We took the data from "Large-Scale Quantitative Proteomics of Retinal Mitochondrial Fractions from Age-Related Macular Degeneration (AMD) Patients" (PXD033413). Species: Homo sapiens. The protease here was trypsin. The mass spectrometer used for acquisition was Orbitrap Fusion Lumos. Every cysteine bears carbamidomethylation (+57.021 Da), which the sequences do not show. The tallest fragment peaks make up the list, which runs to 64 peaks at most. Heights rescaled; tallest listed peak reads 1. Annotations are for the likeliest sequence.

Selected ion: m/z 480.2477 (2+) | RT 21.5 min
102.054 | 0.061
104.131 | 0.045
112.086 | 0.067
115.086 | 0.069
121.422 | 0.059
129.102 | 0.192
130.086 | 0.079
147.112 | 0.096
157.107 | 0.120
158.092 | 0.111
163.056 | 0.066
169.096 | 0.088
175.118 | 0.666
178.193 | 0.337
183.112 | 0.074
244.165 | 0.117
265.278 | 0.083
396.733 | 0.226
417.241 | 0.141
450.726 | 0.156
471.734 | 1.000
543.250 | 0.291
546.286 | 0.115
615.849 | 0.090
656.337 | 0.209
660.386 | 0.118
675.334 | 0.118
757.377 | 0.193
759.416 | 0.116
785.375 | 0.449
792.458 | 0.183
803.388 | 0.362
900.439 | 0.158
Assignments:
102.054: imm(E)
112.086: imm(R-NH3)
157.107: y1-H2O
158.092: y1-NH3
175.118: y1
417.241: y3
471.734: p-NH3²⁺
543.250: b4
546.286: y4
656.337: b5
675.334: y5
757.377: a6
785.375: b6
803.388: y6
Proposed peptide: RQEELER, very likely; alternatively RQEEIER, long shot
Mods: none; Theoretical neutral mass: 958.4832 Da; Precursor mass error: -2.5 ppm; Share of listed intensity explained: 62%; Cleavages seen: 6 of 6; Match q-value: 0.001; Measured neutral mass: 958.481 Da; Residues the ladder does not order: none